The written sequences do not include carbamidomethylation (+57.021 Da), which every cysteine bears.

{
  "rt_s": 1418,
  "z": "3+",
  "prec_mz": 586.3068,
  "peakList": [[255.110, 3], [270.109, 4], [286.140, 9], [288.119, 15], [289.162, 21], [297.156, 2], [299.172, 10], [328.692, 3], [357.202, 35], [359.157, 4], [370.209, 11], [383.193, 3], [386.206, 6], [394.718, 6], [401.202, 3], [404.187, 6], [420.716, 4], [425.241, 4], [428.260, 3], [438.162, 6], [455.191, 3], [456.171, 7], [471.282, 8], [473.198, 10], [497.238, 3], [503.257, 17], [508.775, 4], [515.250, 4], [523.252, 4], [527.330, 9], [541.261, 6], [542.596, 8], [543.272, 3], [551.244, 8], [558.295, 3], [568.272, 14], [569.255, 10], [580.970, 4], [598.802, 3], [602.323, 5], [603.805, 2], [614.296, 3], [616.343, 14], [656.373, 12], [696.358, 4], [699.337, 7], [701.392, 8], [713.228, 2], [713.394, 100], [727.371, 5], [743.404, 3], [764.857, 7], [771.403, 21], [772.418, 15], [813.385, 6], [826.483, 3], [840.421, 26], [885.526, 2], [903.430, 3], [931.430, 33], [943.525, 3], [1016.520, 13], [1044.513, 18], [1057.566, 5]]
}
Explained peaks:
mz,ion
289.16,y(2) +NR
404.19,y(3) +D
503.26,y(4) +V
616.34,y(5) +L
713.39,y(6) +P
357.20,y(6)++
826.48,y(7) +L
428.26,b(4)
527.33,b(5) +V
656.37,b(6) +E
328.69,b(6)++
771.40,b(7) +D
386.21,b(7)++
931.43,b(8) +C
1044.51,b(9) +L
743.40,a(7)
903.43,a(8)
1016.52,a(9)
425.24,int PLVD
Call: ARVTVEDCLPLVDNR (0.99)
Formula: C73H125N23O25S | Calculated mass: 1755.8938 Da | Mass error: +2.7 ppm | Explained intensity: 53% | Cleavages seen: 10 of 14 | Protein's organism: Myxococcus xanthus | Observed mass: 1755.899 Da

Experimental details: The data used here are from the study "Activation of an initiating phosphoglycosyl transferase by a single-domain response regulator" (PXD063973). Sample: Myxococcus xanthus DK 1622. Peptides were generated by digestion with trypsin. Fragmentation by HCD; spectra measured on Orbitrap Exploris 480.